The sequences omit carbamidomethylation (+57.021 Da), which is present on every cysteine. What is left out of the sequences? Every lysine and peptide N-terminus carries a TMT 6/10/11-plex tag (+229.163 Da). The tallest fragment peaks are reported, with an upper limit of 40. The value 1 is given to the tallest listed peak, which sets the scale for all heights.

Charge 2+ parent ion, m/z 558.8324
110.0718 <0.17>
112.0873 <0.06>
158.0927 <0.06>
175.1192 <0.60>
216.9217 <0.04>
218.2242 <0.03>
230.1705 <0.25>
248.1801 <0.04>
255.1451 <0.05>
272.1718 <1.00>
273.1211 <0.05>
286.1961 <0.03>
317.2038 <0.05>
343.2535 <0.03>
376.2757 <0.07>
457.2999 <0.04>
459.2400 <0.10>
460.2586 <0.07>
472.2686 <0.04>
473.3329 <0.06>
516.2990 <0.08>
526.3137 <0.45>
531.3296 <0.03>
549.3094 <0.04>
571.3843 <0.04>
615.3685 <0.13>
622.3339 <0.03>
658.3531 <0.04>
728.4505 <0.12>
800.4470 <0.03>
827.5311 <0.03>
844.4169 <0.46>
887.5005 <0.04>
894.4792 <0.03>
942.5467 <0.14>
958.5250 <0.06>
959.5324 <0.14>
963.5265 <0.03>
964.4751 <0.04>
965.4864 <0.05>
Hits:
* SQAVLVDR, 99%
Elemental formula: C45[13C]4H86N13[15N]O15
Theoretical neutral mass: 1115.6502 Da
Matched intensity: 32%
Cleavages seen: 5 of 7
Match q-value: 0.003
Ions assigned:
175.12 → y1
317.20 → b1
516.30 → b3
615.37 → b4
728.45 → b5
942.55 → b7
158.09 → y1-NH3
273.12 → y2-NH3
112.09 → imm. R-NH3
230.17 → tag ion

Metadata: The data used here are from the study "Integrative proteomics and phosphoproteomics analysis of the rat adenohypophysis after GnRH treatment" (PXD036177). The sample was prepared from Rattus norvegicus. Recorded for this sample: material: adenohypophysis; multiplexed conditions: negative control and GnRH (gonadorelin) treated. Enzymatic digestion was performed using trypsin. MS instrument: Q Exactive HF | fragmentation: HCD.